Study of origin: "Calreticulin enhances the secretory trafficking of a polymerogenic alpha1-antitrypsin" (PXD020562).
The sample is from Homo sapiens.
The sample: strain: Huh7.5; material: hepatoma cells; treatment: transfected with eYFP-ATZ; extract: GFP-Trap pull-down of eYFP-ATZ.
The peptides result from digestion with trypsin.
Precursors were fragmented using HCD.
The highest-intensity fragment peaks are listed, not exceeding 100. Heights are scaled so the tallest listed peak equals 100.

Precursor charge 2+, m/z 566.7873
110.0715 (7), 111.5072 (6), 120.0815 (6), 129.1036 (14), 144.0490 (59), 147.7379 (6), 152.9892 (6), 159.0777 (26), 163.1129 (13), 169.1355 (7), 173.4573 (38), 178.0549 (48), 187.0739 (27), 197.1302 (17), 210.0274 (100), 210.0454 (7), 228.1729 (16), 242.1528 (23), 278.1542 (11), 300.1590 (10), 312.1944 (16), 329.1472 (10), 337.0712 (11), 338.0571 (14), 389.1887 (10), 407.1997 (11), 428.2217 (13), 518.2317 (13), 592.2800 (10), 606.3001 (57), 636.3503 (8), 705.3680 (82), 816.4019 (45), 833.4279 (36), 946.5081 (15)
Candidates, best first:
* DALQVAQEMK | 0.99
Modified residues: none | Matched intensity: 50% | Bonds covered: 6 of 9 | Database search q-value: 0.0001 | Source protein: Ras-related protein Rab-34 (RAB34, Q9BZG1) | Residues: 182-191 | Species: Homo sapiens
Ion assignments:
m/z 129.1036: y1-H2O
m/z 159.0777: a2
m/z 187.0739: b2
m/z 242.1528: int. LQ
m/z 278.1542: y2
m/z 300.1590: b3
m/z 329.1472: int. AQE
m/z 389.1887: y3-H2O
m/z 407.1997: y3
m/z 428.2217: b4
m/z 518.2317: y4-NH3
m/z 606.3001: y5
m/z 705.3680: y6
m/z 816.4019: y7-NH3
m/z 833.4279: y7
m/z 946.5081: y8